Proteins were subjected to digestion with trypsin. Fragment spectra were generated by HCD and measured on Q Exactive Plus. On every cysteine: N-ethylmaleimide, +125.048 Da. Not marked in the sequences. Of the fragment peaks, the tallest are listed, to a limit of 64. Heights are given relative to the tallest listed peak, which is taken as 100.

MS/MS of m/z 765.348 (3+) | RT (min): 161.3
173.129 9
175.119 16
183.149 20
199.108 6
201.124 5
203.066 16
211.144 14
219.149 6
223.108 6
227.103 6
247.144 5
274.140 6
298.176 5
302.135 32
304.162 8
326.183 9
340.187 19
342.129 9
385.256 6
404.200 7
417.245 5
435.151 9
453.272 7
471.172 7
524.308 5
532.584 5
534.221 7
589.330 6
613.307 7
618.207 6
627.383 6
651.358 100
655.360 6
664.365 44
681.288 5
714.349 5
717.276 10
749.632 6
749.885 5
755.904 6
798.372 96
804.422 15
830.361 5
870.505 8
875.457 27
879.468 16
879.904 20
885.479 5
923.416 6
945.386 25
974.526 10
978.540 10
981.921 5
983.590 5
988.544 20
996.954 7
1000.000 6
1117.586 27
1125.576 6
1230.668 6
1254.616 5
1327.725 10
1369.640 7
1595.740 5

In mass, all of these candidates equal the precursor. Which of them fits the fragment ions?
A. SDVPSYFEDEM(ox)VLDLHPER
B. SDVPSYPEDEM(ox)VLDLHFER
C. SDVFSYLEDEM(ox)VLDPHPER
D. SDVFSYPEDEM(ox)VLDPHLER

Choose D, SDVFSYPEDEM(ox)VLDPHLER.

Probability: 0.99
Peak labels: 175.119 [y1], 199.108 [PE-CO internal], 203.066 [b2], 219.149 [VF-CO internal], 227.103 [PE internal], 247.144 [VF internal], 274.140 [a3], 302.135 [b3], 304.162 [y2], 326.183 [y5(2+)], 342.129 [PED internal], 417.245 [y3], 471.172 [PEDE internal], 618.207 [PEDEM(ox) internal], 651.358 [y5], 681.288 [b6-H2O], 717.276 [PEDEM(ox)V internal], 798.372 [y13(2+)], 879.468 [y7], 879.904 [y14(2+)], 923.416 [y15(2+)], 978.540 [y8], 996.954 [y16(2+)], 1125.576 [y9], 1254.616 [y10], 1369.640 [y11], 1595.740 [y13]